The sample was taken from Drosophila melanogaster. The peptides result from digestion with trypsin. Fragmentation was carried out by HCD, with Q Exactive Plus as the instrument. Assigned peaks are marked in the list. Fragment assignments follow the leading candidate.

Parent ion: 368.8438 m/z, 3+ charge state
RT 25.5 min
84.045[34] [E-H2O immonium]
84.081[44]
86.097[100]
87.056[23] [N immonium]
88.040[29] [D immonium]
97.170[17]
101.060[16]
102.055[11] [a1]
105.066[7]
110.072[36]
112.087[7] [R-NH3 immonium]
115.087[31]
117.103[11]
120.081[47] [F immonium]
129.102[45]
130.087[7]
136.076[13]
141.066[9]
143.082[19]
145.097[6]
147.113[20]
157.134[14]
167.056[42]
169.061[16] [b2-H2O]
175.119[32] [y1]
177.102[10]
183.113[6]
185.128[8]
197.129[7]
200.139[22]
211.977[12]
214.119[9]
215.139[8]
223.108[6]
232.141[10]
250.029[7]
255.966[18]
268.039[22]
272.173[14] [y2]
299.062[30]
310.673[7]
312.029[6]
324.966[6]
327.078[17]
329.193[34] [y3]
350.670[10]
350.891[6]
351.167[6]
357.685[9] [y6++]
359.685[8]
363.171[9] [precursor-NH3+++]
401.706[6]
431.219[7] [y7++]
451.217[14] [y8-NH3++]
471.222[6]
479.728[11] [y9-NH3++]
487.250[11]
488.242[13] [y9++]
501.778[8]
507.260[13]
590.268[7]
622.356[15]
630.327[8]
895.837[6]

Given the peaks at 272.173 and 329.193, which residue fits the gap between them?
Observed difference: 57.020. Matching residue: glycine (G). Residue mass: 57.021.

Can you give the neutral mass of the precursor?
1103.510 Da. Working: subtract the proton mass 1.00728 from the m/z, then multiply by 3.

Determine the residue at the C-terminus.
Arginine, i.e. R.

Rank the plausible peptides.
EGGFRNDGPR
Confidence: 99%
Other candidates: none found

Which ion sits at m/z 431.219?
Identity of m/z 431.219: y7++ - the last 7 residues (FRNDGPR), charge 2+.

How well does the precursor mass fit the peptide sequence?
The expected m/z is 368.8442, making the error -1.1 ppm.

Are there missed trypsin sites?
Yes, 1: after R5.

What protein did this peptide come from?
FI06040p (CG11844-RB, B5RIY3), residues 351 to 360; the same sequence is also encoded elsewhere (other genes: 3).